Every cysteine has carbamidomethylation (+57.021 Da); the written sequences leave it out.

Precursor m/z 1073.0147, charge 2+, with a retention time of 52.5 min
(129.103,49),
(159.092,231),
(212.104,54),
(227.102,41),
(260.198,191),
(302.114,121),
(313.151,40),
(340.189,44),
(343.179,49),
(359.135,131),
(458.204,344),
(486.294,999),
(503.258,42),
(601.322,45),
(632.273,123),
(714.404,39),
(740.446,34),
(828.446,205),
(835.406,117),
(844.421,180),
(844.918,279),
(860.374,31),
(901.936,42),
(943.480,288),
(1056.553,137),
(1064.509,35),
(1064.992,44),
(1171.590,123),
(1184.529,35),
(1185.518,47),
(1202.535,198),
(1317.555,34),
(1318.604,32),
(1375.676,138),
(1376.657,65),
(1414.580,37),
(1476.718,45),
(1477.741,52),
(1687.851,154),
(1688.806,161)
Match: VGWDPNTGFDLN(+0.98)NLDPELK [good, 90%]; alternatively VGWDPNTGFDLNN(+0.98)LDPELK [speculative, 5%]
The site of the modification is ambiguous.
Modifications: deamidation on N12
Theoretical neutral mass: 2144.0062 Da
Mass error: +4.0 ppm
Intensity explained: 91%
From protein: Actin nucleation-promoting factor WASL (WASL, O00401)
Position in protein: 215-233
Species: Homo sapiens
Precursor neutral mass: 2144.015 Da
Fragment assignments, assuming the first: 129.103 [a2]; 159.092 [Imm-W]; 212.104 [internal PN]; 227.102 [internal PE]; 260.198 [y2]; 302.114 [internal WD]; 313.151 [internal PNT]; 340.189 [internal PEL]; 343.179 [b3]; 359.135 [internal GWD]; 458.204 [b4]; 486.294 [y4]; 601.322 [y5]; 632.273 [internal PNTGFD]; 714.404 [y6]; 828.446 [y7]; 835.406 [y15-H2O^2]; 844.421 [y15^2]; 844.918 [y15^2 13C]; 901.936 [y16^2]; 943.480 [y8]; 1056.553 [y9]; 1064.509 [precursor-NH3^2]; 1171.590 [y10]; 1184.529 [b11-H2O]; 1185.518 [b11-NH3]; 1202.535 [b11]; 1317.555 [b12]; 1375.676 [y12]; 1414.580 [b13-NH3]; 1476.718 [y13]; 1687.851 [y15]

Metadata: Organism(s): Homo sapiens. Which fragmentation method? HCD.